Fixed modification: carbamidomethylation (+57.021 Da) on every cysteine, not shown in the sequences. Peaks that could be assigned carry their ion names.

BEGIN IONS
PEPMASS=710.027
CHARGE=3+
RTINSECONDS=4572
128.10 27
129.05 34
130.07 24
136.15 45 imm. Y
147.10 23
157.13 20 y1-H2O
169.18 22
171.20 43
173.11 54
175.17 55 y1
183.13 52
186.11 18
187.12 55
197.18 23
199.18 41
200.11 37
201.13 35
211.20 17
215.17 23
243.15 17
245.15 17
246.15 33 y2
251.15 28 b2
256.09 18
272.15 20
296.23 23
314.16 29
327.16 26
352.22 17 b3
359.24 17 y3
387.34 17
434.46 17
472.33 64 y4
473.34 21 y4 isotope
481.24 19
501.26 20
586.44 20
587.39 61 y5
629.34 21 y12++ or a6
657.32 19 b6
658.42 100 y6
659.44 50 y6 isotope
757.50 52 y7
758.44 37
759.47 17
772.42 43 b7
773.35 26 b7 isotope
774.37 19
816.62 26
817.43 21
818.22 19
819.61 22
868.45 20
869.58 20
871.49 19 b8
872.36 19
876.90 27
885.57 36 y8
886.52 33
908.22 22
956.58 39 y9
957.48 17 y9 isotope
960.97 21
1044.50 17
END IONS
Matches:
  IHTYAADVGDEAQVADLLAR, 99%
Modified residues: none; Protein match: Polyketide synthase (pks, Q3L885); Taxon: Mycolicibacterium smegmatis; Measured neutral mass: 2127.059 Da; Residues the ladder does not order: I1-H2, Y4-A6, G9-E11

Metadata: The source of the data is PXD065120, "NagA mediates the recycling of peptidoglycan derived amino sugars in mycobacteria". The sample was prepared from Mycolicibacterium smegmatis. Recorded for this sample: material: whole cells; medium: Middlebrook 7H9; time: mid-exponential phase (OD600 0.8); genotype: wild type. Peptides were produced with trypsin as the protease. The spectra were recorded on Orbitrap Fusion. Fragment m/z values are accurate only to about 0.5.